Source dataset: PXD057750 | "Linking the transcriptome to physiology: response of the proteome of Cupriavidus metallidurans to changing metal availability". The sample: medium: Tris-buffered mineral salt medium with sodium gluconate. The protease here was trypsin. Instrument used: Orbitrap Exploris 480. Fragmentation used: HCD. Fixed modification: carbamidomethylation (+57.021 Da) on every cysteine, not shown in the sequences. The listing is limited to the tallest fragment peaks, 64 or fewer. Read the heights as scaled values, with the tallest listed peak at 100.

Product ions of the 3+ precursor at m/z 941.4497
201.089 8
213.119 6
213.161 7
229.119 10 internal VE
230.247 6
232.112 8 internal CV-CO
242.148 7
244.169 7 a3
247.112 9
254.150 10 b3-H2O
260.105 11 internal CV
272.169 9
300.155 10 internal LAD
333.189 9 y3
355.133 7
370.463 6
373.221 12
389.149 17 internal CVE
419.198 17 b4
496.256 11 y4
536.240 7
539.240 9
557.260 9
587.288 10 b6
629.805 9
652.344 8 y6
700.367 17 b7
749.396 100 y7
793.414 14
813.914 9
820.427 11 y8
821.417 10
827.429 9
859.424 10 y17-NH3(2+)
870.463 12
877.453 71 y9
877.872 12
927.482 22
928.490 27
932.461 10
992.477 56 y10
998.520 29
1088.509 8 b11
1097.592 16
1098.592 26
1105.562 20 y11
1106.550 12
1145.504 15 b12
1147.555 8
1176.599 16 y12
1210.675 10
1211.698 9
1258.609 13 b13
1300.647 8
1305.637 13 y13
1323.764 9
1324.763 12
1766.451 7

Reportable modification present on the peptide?
Yes. To report: oxidation on M4.

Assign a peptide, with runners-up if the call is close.
LTGM[Oxidation]PALADDSGICVEALDGAPGVYSAR (confidence 0.99)
Probably co-isolated: EAGAEVLLVAGPTALDTPR [z=2] - 201.089 is b2 | 373.221 is y3 | 557.260 is b6 | 870.463 is y8 | 1097.592 is y11 | 1210.675 is y12 | 1323.764 is y13